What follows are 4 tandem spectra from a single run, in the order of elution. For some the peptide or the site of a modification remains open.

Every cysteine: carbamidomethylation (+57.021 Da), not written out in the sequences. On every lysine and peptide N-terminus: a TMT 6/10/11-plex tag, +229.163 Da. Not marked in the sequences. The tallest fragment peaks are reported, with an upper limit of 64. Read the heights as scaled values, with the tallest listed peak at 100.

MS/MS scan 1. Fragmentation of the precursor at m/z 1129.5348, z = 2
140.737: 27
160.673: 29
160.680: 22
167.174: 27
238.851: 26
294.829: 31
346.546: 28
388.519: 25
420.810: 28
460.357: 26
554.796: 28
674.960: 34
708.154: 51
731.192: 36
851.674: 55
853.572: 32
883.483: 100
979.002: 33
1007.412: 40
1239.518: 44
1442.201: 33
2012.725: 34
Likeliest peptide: no reliable match

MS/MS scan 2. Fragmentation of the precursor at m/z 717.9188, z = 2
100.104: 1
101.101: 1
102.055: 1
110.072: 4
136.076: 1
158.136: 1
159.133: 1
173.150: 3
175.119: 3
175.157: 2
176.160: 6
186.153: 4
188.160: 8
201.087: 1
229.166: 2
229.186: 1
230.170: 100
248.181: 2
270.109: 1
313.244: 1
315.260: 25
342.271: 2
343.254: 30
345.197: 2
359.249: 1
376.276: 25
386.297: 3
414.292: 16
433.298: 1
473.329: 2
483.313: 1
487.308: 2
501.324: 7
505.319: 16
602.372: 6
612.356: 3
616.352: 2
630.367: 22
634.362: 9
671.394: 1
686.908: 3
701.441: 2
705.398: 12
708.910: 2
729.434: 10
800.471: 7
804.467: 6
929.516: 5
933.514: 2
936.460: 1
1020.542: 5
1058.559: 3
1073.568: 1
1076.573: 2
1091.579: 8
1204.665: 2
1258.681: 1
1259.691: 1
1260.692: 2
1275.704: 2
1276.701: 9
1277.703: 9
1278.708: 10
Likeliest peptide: not identified

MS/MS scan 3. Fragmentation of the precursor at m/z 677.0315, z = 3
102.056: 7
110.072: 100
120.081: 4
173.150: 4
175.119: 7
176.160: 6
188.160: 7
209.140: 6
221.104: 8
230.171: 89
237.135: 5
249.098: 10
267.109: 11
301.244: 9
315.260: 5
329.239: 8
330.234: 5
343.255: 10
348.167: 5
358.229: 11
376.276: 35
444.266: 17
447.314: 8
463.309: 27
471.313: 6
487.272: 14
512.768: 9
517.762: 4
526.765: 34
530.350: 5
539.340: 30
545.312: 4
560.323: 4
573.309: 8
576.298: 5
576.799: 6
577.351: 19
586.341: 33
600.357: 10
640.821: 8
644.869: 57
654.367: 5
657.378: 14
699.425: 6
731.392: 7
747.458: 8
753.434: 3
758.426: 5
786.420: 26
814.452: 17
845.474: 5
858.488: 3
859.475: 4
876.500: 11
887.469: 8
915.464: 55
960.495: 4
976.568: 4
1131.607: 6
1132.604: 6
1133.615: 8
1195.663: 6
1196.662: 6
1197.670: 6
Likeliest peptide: no reliable match

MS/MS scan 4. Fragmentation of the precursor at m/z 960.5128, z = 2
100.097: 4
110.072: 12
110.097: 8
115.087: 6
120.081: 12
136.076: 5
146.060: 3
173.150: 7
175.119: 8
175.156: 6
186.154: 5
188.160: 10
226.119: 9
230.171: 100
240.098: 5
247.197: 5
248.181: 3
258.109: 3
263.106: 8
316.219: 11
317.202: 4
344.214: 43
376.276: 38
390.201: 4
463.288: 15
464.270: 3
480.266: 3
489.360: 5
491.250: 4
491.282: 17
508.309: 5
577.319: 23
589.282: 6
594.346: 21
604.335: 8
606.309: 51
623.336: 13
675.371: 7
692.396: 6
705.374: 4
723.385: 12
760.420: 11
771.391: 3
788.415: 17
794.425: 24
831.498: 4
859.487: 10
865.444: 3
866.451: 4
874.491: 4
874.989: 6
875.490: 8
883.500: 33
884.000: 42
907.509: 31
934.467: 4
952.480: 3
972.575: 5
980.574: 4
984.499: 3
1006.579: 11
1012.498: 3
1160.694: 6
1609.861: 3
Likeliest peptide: no reliable match

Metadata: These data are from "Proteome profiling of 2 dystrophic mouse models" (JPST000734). Organism: Mus musculus. Muscle cryosections lysed in SDS, filter-aided digestion with trypsin, TMT10plex labelling, IPG-IEF pH 3.7-4.9 peptide fractionation; nanoLC C18 with DMSO/formic acid gradient, Q Exactive data-dependent top-5 HCD. Sample conditions: strain: C57BL/6 background; material: tibialis anterior muscle; health: mixed: healthy and Duchenne muscular dystrophy models; time: 16 weeks of age; multiplexed genotypes: wild type, mdx, mdx52 (3 mice each); fraction: IEF fraction 39. The digestion used trypsin. Instrument: Q Exactive (fragmentation by HCD).